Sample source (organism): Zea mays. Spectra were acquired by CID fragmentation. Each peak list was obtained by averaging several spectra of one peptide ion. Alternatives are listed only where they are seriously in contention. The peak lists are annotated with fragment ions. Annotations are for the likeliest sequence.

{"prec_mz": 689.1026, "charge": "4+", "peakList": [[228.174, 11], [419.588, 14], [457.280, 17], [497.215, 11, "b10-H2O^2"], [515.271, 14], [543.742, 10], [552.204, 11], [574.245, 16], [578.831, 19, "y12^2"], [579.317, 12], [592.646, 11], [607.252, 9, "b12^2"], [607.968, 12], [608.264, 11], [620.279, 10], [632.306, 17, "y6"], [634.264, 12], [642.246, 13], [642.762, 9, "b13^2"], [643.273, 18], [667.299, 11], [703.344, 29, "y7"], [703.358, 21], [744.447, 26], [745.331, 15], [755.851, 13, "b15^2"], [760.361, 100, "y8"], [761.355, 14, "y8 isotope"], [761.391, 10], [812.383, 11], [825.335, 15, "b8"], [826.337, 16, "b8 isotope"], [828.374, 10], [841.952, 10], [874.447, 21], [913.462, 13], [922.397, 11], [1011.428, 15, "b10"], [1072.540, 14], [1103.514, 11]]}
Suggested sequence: LSHDADADVSMAAIISLGLIGAGTNNAR, 0.90
PTMs: none | Elemental formula: C115H193N35O41S | Calculated monoisotopic mass: 2752.3814 Da | Explained intensity: 42% | Cleavages seen: 9 of 27 | Order not shown by the fragments: L1-D8, V9-S10, M11-A12, L17-I20, G23-R28